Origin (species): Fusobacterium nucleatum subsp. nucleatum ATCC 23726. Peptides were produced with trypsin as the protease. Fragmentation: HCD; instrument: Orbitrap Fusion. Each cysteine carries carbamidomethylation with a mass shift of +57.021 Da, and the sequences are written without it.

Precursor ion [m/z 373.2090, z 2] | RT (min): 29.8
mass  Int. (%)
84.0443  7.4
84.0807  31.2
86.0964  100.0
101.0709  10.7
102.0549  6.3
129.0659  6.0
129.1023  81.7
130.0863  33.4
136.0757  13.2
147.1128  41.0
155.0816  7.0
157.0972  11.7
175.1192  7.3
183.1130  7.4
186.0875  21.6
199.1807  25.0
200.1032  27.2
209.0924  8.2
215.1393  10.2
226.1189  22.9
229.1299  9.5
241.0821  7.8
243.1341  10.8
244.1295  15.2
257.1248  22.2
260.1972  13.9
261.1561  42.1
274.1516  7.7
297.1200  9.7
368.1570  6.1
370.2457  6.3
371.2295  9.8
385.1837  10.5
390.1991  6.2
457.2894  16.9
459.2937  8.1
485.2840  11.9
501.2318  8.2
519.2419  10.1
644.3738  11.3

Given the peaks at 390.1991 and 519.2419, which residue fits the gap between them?
Between the peaks lies a gap of 129.0428, matching glutamate (E), for which the residue mass is 129.0426.

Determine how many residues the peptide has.
Peptide length = 7 residues.

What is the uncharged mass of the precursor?
744.403 Da, obtained as 2 × (m/z − 1.00728).

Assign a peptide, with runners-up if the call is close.
1) LLEGADK (95%)

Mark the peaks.
86.0964 (imm. L/I) | 129.1023 (y(1)-H2O) | 147.1128 (y(1)) | 130.0863 (y(1)-NH3) | 84.0807 (imm. K-NH3) | 199.1807 (a(2)) | 244.1295 (y(2)-H2O) | 519.2419 (y(5)) | 501.2318 (y(5)-H2O) | 84.0443 (imm. E-H2O) | 102.0549 (imm. E) | 390.1991 (y(4))

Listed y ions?
y1, y4 and y5.